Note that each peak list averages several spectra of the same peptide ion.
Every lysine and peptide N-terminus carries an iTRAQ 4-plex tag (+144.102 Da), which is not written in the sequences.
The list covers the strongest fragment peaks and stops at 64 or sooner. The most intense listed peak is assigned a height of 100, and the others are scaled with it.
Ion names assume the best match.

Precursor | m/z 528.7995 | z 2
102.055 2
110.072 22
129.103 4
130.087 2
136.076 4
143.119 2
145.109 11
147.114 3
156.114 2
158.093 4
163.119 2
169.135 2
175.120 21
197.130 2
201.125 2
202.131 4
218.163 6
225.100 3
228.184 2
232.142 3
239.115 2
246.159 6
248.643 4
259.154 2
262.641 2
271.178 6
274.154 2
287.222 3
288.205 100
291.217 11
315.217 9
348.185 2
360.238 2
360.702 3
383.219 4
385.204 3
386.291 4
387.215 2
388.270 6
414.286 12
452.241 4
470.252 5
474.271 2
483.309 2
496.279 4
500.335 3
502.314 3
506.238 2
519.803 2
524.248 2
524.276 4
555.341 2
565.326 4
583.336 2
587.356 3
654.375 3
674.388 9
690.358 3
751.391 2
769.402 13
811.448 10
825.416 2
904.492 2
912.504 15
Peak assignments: 110.07 H immonium; 145.11 intact tag; 158.09 y1-17; 175.12 y1; 201.13 int. SI; 218.16 a1; 225.10 int. HS; 246.16 b1; 271.18 y2-17; 288.21 y2; 383.22 b2; 385.20 b6^2; 452.24 b3-18; 470.25 b3; 474.27 y4; 519.80 parent-18^2; 555.34 a4; 565.33 b4-18; 583.34 b4; 587.36 y5; 654.38 b5; 674.39 y6; 751.39 b6-18; 769.40 b6; 811.45 y7
ID: THSIADIR, 99%
Modifications: only the fixed ones
Calculated monoisotopic mass: 1055.5845 Da
Explained intensity: 64%

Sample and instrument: The sample derives from Plasmodium falciparum. Note that fragmentation was by HCD.